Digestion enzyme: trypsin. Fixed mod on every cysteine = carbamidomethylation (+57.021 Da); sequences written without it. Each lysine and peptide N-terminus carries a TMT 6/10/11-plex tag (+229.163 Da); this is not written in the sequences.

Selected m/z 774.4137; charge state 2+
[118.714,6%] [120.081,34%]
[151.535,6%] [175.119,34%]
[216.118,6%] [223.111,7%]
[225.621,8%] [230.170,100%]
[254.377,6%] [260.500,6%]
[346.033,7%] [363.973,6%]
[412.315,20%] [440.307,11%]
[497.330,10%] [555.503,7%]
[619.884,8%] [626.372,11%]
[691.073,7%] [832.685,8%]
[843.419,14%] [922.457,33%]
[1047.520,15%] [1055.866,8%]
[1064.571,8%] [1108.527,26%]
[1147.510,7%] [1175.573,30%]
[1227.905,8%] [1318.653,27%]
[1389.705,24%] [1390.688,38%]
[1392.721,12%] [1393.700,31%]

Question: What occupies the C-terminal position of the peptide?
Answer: Arginine, written R.

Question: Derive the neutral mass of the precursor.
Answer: Neutral mass: 1546.813 Da; formula: (m/z − 1.00728) × 2.

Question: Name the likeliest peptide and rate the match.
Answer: PLGEGCFGQVVR
Probability: 0.99

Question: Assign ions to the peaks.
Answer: 120.081 is imm F; 175.119 is y1; 230.170 is intact tag; 412.315 is a2; 440.307 is b2; 497.330 is b3; 626.372 is b4; 843.419 is b6; 922.457 is y8; 1047.520 is b8; 1108.527 is y10; 1175.573 is b9

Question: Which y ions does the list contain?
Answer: y1, y8 and y10.

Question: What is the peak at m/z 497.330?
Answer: Ion: b3. m/z: 497.330. Corresponds to the first 3 residues (PLG), charge 1+.

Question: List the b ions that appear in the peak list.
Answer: b2, b3, b4, b6, b8 and b9.

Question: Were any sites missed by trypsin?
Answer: There are none.